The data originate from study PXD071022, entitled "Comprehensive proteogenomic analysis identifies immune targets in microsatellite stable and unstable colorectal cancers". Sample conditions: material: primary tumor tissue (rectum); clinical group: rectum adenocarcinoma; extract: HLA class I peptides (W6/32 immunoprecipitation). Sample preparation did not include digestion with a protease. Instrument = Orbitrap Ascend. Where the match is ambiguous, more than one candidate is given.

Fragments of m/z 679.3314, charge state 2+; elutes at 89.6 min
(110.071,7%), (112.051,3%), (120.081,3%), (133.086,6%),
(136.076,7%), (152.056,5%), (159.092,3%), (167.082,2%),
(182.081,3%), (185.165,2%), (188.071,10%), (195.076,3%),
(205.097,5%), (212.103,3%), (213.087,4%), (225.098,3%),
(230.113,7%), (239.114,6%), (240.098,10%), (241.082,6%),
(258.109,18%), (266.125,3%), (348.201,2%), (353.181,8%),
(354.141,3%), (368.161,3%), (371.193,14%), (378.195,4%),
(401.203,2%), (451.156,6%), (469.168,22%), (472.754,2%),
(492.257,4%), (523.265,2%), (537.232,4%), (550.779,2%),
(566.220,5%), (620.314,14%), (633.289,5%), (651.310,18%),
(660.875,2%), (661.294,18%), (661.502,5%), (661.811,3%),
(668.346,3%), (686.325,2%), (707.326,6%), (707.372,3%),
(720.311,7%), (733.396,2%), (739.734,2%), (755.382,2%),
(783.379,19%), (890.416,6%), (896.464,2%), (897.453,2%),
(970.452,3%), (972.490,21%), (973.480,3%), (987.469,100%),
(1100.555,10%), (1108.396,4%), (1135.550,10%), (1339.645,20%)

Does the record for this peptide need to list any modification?
Modifications to report: none.

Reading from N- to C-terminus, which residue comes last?
Tryptophan [W].

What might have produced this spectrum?
QELPGLSHQYW (99%)

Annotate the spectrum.
110.071 H immonium; 136.076 Y immonium; 159.092 W immonium; 205.097 y1; 225.098 SH internal; 230.113 a2; 240.098 b2-H2O; 241.082 b2-NH3; 258.109 b2; 266.125 HQ internal; 353.181 b3-H2O; 368.161 y2; 371.193 b3; 492.257 PGLSH internal; 550.779 y9(2+); 620.314 PGLSHQ internal; 707.372 b7-H2O; 720.311 y5; 890.416 y7; 972.490 b9-H2O; 973.480 b9-NH3; 987.469 y8; 1100.555 y9; 1135.550 b10-H2O